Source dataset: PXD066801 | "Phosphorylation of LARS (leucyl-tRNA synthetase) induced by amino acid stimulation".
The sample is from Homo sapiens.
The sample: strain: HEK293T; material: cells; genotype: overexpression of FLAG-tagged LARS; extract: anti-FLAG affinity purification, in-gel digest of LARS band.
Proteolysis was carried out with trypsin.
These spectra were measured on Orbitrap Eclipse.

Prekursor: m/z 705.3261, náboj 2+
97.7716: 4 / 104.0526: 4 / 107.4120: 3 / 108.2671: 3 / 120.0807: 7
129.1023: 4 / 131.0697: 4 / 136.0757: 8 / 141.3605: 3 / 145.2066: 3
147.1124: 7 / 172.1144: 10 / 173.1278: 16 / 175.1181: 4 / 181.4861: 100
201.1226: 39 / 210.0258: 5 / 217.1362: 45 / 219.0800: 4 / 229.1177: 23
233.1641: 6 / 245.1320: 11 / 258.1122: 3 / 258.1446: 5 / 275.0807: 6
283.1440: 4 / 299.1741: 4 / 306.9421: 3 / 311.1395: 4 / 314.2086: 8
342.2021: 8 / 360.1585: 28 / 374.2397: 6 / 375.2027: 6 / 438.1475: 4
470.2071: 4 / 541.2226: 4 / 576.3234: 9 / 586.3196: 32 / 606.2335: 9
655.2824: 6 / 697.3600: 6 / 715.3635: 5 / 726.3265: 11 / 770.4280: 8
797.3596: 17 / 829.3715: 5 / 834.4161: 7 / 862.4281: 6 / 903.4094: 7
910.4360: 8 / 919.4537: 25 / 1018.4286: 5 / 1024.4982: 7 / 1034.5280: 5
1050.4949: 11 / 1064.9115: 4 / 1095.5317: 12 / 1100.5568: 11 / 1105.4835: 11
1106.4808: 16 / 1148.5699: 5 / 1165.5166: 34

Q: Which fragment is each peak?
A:
immonium M	104.0526
immonium F	120.0807
y1-H2O	129.1023
y1	147.1124
a2	217.1362
b2	245.1320
y2-NH3	258.1446
b3	360.1585
y3	374.2397
y5	586.3196
y6-H2O	697.3600
y6	715.3635
y7	862.4281
y8	919.4537
y9	1050.4949
y10	1165.5166

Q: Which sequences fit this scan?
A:
1. MIDMGFEPDVQK (0.99)
Probably co-isolated: SLIANLAAANC[+57.0215]YK/2 at m/z 704.87, with b2 201.1226, b3 314.2086, y3 470.2071, y5 655.2824, y6 726.3265, y7 797.3596, y10 1095.5317